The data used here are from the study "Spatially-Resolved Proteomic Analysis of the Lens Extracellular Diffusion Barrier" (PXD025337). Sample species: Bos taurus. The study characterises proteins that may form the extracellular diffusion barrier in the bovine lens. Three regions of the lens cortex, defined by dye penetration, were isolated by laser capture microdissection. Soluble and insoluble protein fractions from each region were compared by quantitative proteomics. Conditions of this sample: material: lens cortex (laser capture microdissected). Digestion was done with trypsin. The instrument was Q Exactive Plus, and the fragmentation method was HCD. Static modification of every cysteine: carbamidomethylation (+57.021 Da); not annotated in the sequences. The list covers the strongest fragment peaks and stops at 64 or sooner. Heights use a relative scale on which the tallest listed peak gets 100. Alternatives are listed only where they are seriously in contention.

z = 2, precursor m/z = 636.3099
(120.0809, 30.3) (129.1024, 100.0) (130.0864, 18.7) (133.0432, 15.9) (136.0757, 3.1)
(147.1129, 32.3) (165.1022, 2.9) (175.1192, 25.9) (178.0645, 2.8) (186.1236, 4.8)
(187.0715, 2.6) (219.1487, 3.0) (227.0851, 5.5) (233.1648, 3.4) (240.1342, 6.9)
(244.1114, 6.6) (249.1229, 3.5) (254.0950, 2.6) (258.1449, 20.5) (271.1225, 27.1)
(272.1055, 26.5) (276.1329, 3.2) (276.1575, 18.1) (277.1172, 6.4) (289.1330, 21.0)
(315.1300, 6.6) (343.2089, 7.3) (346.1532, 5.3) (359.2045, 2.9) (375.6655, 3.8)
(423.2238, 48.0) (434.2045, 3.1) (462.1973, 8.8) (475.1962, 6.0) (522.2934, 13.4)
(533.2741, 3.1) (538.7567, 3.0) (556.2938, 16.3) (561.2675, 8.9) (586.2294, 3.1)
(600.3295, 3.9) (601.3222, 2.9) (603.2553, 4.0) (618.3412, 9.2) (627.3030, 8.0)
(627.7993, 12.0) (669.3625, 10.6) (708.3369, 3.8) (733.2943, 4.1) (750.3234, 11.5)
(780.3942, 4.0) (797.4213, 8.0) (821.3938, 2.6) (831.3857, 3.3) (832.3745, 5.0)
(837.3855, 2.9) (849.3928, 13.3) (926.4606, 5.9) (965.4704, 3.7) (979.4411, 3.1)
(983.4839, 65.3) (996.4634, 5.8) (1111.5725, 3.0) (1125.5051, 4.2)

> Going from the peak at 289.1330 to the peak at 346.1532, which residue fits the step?
The gap equals 57.0202 and corresponds to glycine (G), which has a residue mass of 57.0215.

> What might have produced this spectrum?
CKGEQFVFEK
Estimated probability: 0.99

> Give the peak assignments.
mz,ion
120.0809,immonium F
129.1024,y1-H2O
130.0864,y1-NH3
133.0432,a1
147.1129,y1
186.1236,internal-KG
187.0715,internal-GE
249.1229,internal-FE-CO
258.1449,y2-H2O
271.1225,b2-H2O
272.1055,b2-NH3
276.1329,internal-QF
276.1575,y2
277.1172,internal-FE
289.1330,b2
315.1300,internal-GEQ
346.1532,b3
375.6655,b6++
423.2238,y3
462.1973,internal-GEQF
475.1962,b4
522.2934,y4
556.2938,y9++
586.2294,b5-NH3
603.2553,b5
627.3030,precursor-H2O++
627.7993,precursor-NH3++
669.3625,y5
733.2943,b6-NH3
750.3234,b6
780.3942,y6-NH3
797.4213,y6
821.3938,a7
831.3857,b7-H2O
849.3928,b7
926.4606,y7
965.4704,y8-H2O
979.4411,b8-NH3
983.4839,y8
996.4634,b8
1111.5725,y9
1125.5051,b9

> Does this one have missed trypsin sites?
Yes: after K2 (1 in all).

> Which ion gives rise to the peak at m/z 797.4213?
m/z 797.4213 is y6: the last 6 residues (QFVFEK), charge 1+.

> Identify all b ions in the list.
b2, b3, b4, b5, b6, b7, b8 and b9.

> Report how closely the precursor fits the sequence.
The m/z calculates to 636.3081, so the error is +2.9 ppm.